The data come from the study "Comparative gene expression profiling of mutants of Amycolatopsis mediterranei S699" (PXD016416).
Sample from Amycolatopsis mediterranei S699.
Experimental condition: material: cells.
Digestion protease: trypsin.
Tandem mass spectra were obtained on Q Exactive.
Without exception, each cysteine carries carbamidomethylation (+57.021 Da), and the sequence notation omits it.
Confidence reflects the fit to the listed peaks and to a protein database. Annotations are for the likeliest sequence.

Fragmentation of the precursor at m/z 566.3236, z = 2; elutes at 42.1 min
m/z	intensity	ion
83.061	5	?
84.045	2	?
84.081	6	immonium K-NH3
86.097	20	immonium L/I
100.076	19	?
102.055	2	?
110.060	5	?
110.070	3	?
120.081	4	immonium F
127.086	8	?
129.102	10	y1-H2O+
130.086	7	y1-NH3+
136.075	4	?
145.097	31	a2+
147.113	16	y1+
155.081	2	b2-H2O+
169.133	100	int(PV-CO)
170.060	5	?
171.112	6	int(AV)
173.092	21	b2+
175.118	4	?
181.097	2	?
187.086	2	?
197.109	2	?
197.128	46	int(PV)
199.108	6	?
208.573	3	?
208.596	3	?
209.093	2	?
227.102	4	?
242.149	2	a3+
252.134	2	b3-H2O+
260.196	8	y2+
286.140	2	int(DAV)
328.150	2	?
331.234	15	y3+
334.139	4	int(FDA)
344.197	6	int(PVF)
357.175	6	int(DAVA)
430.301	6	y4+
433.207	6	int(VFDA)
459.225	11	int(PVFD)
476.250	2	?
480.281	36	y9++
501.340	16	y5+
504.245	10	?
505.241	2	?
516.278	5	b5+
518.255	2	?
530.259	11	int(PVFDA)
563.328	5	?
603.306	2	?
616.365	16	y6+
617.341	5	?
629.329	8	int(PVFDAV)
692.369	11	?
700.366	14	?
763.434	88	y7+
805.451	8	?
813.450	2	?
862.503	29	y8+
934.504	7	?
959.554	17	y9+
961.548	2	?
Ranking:
1. ATPVFDAVAIK: very high
Theoretical neutral mass: 1130.6336 Da
Explained intensity: 79%
Backbone bonds with an ion: 9 of 10
From protein: 3-hydroxyisobutyrate dehydrogenase (RAM_13780, A0A9R0U7Y8)
Order not shown by the fragments: A1-T2
Likely interfering peptide: TPELEAAVFR/2 at m/z 566.80, with 175.118 = y1+, 199.108 = b2+, 328.150 = b3+, 563.328 = y5+, 692.369 = y6+, 805.451 = y7+